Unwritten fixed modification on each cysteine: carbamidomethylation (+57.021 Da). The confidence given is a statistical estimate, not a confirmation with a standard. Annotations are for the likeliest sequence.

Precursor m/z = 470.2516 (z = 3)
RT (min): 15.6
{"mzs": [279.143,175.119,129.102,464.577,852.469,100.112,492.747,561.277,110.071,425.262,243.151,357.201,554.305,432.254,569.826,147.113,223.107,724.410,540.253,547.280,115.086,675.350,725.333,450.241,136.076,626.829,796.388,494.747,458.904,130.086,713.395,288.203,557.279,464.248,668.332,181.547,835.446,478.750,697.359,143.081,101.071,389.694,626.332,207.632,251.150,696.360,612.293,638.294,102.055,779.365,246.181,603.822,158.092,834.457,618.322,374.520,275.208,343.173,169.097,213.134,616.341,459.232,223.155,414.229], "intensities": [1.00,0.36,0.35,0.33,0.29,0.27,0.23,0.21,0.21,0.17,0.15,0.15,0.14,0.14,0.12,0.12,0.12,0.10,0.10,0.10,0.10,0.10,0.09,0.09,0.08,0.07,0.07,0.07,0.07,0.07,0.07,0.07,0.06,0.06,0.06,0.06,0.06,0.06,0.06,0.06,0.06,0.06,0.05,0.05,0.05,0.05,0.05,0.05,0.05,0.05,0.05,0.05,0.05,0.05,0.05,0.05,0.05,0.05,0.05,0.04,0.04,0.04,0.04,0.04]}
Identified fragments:
* 101.071 = immonium Q
* 102.055 = immonium E
* 110.071 = immonium H
* 158.092 = y1-NH3
* 175.119 = y1
* 213.134 = y3²⁺
* 223.155 = int(HL-CO)
* 251.150 = int(HL)
* 279.143 = b4²⁺
* 288.203 = y2
* 343.173 = b5²⁺
* 425.262 = y3
* 464.248 = precursor-H2O³⁺
* 464.577 = precursor-NH3³⁺
* 492.747 = b8²⁺
* 540.253 = b4-NH3
* 554.305 = y4
* 557.279 = b4
* 561.277 = b9²⁺
* 626.829 = y10²⁺
* 724.410 = y6
* 725.333 = b6-NH3
* 834.457 = y7-H2O
* 835.446 = y7-NH3
* 852.469 = y7
ID: RREDQGLEHLR - 0.99
Modifications: none
Mass error: -0.1 ppm
Protein: Hexokinase HKDC1 (HKDC1, Q2TB90)
Location: 844-854
Residues whose order the peaks leave open: R2-D4, G6-L7

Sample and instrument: The study covers Escherichia coli and Homo sapiens. Experimental condition: strain: A549; material: cells; treatment: no fixation; dose: 1 mM labeling reagent; time: 30 min labeling; medium: Ham's F-12K with 10% FBS. The peptides result from digestion with trypsin. How were the spectra acquired? On Orbitrap Eclipse, using HCD.